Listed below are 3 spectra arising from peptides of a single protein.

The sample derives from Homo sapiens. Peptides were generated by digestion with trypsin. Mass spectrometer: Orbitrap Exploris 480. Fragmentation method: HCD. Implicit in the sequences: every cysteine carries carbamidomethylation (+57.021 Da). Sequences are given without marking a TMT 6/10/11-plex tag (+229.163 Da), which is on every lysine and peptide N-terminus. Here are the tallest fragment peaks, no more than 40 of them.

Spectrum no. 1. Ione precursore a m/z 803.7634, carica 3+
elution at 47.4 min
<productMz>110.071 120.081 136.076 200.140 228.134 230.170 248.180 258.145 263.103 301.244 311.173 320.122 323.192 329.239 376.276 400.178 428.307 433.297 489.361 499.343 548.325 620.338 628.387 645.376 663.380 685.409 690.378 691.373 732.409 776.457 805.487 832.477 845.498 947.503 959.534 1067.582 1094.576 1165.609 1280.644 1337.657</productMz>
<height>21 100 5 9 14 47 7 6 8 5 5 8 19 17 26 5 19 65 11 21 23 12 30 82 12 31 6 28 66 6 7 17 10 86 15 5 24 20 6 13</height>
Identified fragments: y1 at 376.276 | y2 at 433.297 | y3 at 548.325 | y4 at 645.376 | y4^2+ at 323.192 | y5 at 732.409 | y6 at 845.498 | y7 at 959.534 | b1 at 329.239 | b2 at 428.307 | b3 at 499.343 | b4 at 628.387 | b5 at 685.409 | b6 at 832.477 | b7 at 947.503 | b8 at 1094.576 | b9 at 1165.609 | b10 at 1280.644 | b11 at 1337.657 | a1 at 301.244 | internal IN-28 at 200.140 | internal IN at 228.134 | internal FD at 263.103 | internal GFD at 320.122 | imm(F) at 120.081 | whole tag at 230.170
Peptide matches:
1) VVAEGFDFAN(deam)GINISPDGK (98%)

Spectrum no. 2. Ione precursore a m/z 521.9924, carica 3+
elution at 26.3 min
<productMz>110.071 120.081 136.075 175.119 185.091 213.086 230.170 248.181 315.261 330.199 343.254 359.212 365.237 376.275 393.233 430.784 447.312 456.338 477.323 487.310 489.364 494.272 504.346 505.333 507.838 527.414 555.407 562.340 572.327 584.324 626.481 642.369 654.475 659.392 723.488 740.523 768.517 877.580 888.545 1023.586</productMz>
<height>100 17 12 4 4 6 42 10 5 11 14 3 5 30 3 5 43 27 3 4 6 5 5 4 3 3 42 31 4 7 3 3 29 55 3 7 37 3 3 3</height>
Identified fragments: y1 at 376.275 | y2 at 447.312 | y3 at 562.340 | y4 at 659.392 | y4^2+ at 330.199 | b1 at 343.254 | b2 at 456.338 | b3 at 555.407 | b4 at 654.475 | b5 at 768.517 | y4-17 at 642.369 | b6-17 at 888.545 | a1 at 315.261 | a3 at 527.414 | a4 at 626.481 | a5 at 740.523 | internal PD-28 at 185.091 | internal PD at 213.086 | imm(H) at 110.071 | whole tag at 230.170
Peptide matches:
1) LLVVNHPDAK (99%)

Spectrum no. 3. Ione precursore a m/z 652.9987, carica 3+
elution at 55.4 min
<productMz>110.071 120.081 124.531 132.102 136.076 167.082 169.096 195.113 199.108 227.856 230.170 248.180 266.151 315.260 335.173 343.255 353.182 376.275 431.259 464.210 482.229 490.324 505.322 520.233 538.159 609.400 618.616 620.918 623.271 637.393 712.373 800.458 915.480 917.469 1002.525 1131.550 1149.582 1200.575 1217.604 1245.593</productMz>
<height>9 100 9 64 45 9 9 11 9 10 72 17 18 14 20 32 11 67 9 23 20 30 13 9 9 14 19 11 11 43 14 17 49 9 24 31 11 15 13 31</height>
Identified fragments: y1 at 132.102 | b1 at 343.255 | b2 at 490.324 | b3 at 637.393 | b4 at 800.458 | b5 at 915.480 | b6 at 1002.525 | b7 at 1131.550 | b8 at 1245.593 | a1 at 315.260 | a3 at 609.400 | a8 at 1217.604 | internal PA at 169.096 | internal PP at 195.113 | internal PPA at 266.151 | internal PPAS at 353.182 | internal PPASE at 482.229 | imm(F) at 120.081 | imm(Y) at 136.076 | whole tag at 230.170
Peptide matches:
1) IFFYDSENPPASEVL (99%)

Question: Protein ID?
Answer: Serum paraoxonase/arylesterase 1 (PON1, P27169).

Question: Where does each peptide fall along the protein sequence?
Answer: LLVVNHPDAK (129-138), VVAEGFDFANGINISPDGK (215-233), IFFYDSENPPASEVL (291-305).

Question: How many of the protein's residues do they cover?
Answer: They cover 44 of 355 residues (12%).